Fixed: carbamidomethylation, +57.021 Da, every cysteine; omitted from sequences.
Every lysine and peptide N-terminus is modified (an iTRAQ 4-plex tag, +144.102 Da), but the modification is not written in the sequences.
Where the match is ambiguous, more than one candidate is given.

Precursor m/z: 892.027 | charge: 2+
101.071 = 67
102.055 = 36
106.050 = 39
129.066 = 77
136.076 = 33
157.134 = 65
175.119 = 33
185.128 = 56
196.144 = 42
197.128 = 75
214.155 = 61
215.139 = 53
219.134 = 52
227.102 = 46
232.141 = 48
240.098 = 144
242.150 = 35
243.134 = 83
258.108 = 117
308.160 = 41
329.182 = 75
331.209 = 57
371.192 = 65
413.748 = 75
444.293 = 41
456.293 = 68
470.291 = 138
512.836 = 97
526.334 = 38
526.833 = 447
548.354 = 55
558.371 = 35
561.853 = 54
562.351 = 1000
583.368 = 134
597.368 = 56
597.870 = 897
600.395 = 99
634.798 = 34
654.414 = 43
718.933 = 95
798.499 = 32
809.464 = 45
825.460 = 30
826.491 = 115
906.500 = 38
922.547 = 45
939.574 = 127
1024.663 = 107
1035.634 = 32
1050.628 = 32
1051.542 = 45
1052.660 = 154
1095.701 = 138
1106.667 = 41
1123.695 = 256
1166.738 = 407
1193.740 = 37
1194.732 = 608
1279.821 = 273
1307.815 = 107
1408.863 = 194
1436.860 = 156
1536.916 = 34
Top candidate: SVLRPELLAAIEQLS
Chance of being right: 99%
PTMs: only the fixed ones; Formula: C77[13C]3H139N20[15N]O24; Monoisotopic mass: 1782.0373 Da; Explained intensity: 87%; Bonds covered: 13 of 14; From protein: UBX domain-containing protein 6 (Ubxn6, Q99PL6); Organism: Mus musculus; Stretches of unproven order: P5-E6
Fragment annotation:
101.071 = 67 (immonium Q)
102.055 = 36 (immonium E)
106.050 = 39 (y1)
129.066 = 77 (?)
136.076 = 33 (?)
157.134 = 65 (int. LA-CO)
175.119 = 33 (?)
185.128 = 56 (int. LA)
196.144 = 42 (?)
197.128 = 75 (?)
214.155 = 61 (int. QL-CO)
215.139 = 53 (int. EL-CO)
219.134 = 52 (y2)
227.102 = 46 (int. PE)
232.141 = 48 (b1)
240.098 = 144 (int. EQ-H2O)
242.150 = 35 (int. QL)
243.134 = 83 (int. EL)
258.108 = 117 (int. EQ)
308.160 = 41 (?)
329.182 = 75 (y3-H2O)
331.209 = 57 (b2)
371.192 = 65 (int. IEQ)
413.748 = 75 (?)
444.293 = 41 (b3)
456.293 = 68 (?)
470.291 = 138 (b7++)
512.836 = 97 (?)
526.334 = 38 (?)
526.833 = 447 (b8++)
548.354 = 55 (?)
558.371 = 35 (?)
561.853 = 54 (?)
562.351 = 1000 (b9++)
583.368 = 134 (b4-NH3)
597.368 = 56 (?)
597.870 = 897 (b10++)
600.395 = 99 (b4)
634.798 = 34 (?)
654.414 = 43 (b11++)
718.933 = 95 (b12++)
798.499 = 32 (a6)
809.464 = 45 (b6-NH3)
825.460 = 30 (?)
826.491 = 115 (b6)
906.500 = 38 (?)
922.547 = 45 (b7-NH3)
939.574 = 127 (b7)
1024.663 = 107 (a8)
1035.634 = 32 (b8-NH3)
1050.628 = 32 (?)
1051.542 = 45 (?)
1052.660 = 154 (b8)
1095.701 = 138 (a9)
1106.667 = 41 (b9-NH3)
1123.695 = 256 (b9)
1166.738 = 407 (a10)
1193.740 = 37 (?)
1194.732 = 608 (b10)
1279.821 = 273 (a11)
1307.815 = 107 (b11)
1408.863 = 194 (a12)
1436.860 = 156 (b12)
1536.916 = 34 (?)

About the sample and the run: Sampled organism(s): Mus musculus. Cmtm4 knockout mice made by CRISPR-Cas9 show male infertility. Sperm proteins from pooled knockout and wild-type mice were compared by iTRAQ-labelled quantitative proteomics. Sample conditions: material: sperm; itraq mix: Cmtm4 knockout and wild type. The proteins underwent trypsin digestion. The measurements were made on Q Exactive.